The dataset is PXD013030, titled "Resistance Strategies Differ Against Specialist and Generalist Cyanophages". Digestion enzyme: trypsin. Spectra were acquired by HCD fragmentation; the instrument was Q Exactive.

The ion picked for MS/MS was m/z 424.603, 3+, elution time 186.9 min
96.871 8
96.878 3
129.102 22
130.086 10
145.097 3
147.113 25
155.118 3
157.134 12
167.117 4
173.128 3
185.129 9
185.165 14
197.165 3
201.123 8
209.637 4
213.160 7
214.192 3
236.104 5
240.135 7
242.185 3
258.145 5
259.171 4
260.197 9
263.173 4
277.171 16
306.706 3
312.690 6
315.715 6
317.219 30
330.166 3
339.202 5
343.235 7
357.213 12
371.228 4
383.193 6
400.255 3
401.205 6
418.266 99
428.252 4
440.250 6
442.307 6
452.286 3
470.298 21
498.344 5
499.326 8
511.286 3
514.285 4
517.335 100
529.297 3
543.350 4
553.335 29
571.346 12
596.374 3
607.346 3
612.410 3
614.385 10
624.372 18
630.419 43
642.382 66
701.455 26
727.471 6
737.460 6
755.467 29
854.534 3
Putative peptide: KLDLTALVTGLK
Assignment confidence: 99%
PTMs: none
Bond coverage: 10 of 11
Neutral mass: 1270.787 Da
Residues whose order the peaks leave open: K1-L2
Peak assignments: 147.113 [y1], 260.197 [y2], 317.219 [y3], 418.266 [y4], 209.637 [y4^2+], 517.335 [y5], 259.171 [y5^2+], 630.419 [y6], 315.715 [y6^2+], 701.455 [y7], 242.185 [b2], 357.213 [b3], 470.298 [b4], 571.346 [b5], 642.382 [b6], 755.467 [b7], 854.534 [b8], 129.102 [y1-H2O], 130.086 [y1-NH3], 400.255 [y4-H2O], 201.123 [y4-NH3^2+], 499.326 [y5-H2O], 612.410 [y6-H2O], 306.706 [y6-H2O^2+], 339.202 [b3-H2O], 452.286 [b4-H2O], 553.335 [b5-H2O], 277.171 [b5-H2O^2+], 624.372 [b6-H2O], 312.690 [b6-H2O^2+], 737.460 [b7-H2O], 214.192 [a2], 543.350 [a5], 614.385 [a6], 727.471 [a7], 157.134 [int AL-CO], 185.129 [int AL], 185.165 [int LV-CO], 213.160 [int LV], 240.135 [int VTG-H2O], 258.145 [int VTG], 330.166 [int DLT], 371.228 [int LVTG], 401.205 [int DLTA]